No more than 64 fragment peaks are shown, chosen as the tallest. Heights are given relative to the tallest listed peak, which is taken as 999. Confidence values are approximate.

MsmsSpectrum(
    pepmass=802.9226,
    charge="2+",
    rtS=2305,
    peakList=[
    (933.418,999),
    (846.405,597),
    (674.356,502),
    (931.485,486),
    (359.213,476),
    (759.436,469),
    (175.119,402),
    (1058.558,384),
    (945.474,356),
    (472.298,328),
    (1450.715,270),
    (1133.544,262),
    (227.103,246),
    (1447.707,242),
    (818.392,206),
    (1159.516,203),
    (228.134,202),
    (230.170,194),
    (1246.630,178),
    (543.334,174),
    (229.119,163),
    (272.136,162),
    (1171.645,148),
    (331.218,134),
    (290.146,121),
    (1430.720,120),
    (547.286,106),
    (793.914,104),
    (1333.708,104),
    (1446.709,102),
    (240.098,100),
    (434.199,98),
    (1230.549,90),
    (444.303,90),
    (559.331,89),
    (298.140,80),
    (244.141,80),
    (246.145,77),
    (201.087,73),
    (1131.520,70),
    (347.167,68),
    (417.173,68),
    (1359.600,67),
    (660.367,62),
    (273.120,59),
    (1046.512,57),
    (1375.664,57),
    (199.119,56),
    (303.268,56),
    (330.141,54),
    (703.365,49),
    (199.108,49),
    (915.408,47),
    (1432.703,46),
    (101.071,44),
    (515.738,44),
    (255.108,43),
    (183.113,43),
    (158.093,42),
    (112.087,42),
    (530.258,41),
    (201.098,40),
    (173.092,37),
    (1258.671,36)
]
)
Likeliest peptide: (+229.16)-EISDGDVIISGN(+0.98)R
P(correct): 0.99
Formula: C64[13C]4H114N17[15N]O26
Monoisotopic mass: 1603.8256 Da
Explained intensity: 60%
Source protein: Epidermal growth factor receptor (Egfr, Q01279)
Residues whose order the peaks leave open: G5-D6
Peak identities: 846.405 (b6), 674.356 (b4), 931.485 (y9), 359.213 (b1), 759.436 (y7), 175.119 (y1), 1058.558 (b8), 945.474 (b7), 472.298 (b2), 1133.544 (y11), 230.170 (intact tag), 1246.630 (y12), 272.136 (y2-H2O), 1171.645 (b9), 331.218 (a1), 290.146 (y2), 1430.720 (b12), 547.286 (y5), 793.914 (precursor-H2O^2+), 434.199 (y4), 444.303 (a2), 559.331 (b3), 347.167 (y3), 417.173 (y4-NH3), 660.367 (y6), 273.120 (y2-NH3), 1046.512 (y10), 330.141 (y3-NH3), 158.093 (y1-NH3), 112.087 (immonium R-NH3), 530.258 (y5-NH3), 1258.671 (b10)

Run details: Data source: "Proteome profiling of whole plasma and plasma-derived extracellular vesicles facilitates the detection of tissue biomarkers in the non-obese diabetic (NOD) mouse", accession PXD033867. Sample organism: Mus musculus. Plasma from pre-diabetic NOD mice (a type 1 diabetes model) was profiled as whole depleted plasma and as plasma-derived extracellular vesicle fractions. The aim was to test whether parallel analysis increases proteome depth and helps find tissue-enriched proteins. The sample: strain: NOD; fraction: HiRIEF fraction 01. The protease here was trypsin. Data were collected with HCD fragmentation on Q Exactive HF.